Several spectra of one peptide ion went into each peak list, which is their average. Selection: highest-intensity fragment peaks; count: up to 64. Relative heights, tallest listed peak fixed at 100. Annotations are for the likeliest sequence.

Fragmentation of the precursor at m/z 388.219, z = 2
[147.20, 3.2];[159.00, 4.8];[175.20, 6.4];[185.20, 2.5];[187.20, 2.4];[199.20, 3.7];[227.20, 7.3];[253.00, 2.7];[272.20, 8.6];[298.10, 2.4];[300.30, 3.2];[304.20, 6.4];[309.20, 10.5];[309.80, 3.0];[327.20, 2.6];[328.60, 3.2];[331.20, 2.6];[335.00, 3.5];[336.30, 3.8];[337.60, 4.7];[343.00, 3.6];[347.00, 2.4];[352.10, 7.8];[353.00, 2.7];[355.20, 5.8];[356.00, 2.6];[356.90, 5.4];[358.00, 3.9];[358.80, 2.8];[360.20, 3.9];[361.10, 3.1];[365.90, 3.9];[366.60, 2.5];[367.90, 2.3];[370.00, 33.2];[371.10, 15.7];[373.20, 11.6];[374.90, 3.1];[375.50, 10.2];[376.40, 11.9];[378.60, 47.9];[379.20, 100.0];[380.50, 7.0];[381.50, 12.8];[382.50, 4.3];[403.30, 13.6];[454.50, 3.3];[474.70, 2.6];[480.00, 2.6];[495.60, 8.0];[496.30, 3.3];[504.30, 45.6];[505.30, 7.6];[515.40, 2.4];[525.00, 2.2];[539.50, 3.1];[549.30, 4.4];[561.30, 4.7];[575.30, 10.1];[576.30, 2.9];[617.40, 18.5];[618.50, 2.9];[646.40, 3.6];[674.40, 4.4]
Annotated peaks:
- 175.20: y1
- 304.20: y2
- 403.30: y3
- 504.30: y4
- 617.40: y5
- 309.20: y5^2+
- 674.40: y6
- 272.20: b3
- 373.20: b4
- 355.20: b4-18
- 379.20: parent-18^2+
- 505.30: y4 M+1
- 618.50: y5 M+1
Match: TGLTVER
Est. probability: 99%
Modified residues: none | Chemical formula: C32H58N10O12 | Bonds covered: 6 of 6 | Source protein: Dolichyl-phosphate-mannose--protein mannosyltransferase 4 (ogm4, O42933) | Residues the ladder does not order: none

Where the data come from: The sample was obtained from Schizosaccharomyces pombe. Fragmentation technique: CID. Fragments were measured at unit resolution, so match them within 0.5 m/z.